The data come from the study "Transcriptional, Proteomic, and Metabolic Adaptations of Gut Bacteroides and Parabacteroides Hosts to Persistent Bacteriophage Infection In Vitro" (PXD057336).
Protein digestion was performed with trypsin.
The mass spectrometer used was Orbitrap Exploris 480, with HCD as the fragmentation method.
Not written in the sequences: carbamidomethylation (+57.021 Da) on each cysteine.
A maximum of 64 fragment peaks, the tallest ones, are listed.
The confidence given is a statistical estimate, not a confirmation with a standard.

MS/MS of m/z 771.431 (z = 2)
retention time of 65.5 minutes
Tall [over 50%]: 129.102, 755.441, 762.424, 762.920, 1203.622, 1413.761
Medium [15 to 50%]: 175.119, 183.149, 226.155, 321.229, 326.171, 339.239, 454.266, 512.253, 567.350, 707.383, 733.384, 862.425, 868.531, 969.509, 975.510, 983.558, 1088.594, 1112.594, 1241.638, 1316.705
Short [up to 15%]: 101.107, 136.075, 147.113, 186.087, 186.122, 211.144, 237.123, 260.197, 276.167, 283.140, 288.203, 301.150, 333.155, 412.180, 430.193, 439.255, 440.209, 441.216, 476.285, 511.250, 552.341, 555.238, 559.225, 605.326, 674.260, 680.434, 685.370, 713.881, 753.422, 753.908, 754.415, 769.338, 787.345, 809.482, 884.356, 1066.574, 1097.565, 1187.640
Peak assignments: {"y1": 175.12, "y2": 276.17, "y4": 476.29, "y5": 605.33, "y6": 733.38, "y7": 862.43, "y8": 975.51, "y9": 1088.59, "y10": 1203.62, "y11": 1316.71, "y12": 1413.76, "y12(2+)": 707.38, "b2": 226.16, "b3": 339.24, "b4": 454.27, "b5": 567.35, "b6": 680.43, "b7": 809.48, "b9": 1066.57, "b3-H2O": 321.23, "a1": 101.11, "prec-H2O(2+)": 762.42, "prec-NH3(2+)": 762.92, "int. PI-CO": 183.15, "int. PI": 211.14, "int. PID": 326.17, "int. PIDL": 439.26, "int. PIDLL": 552.34}
Sequence: KPIDLLEQESLTR (high)
Theoretical neutral mass: 1540.8461 Da | Explained intensity: 61% | Bonds covered: 11 of 12 | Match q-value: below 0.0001 | Neutral mass: 1540.847 Da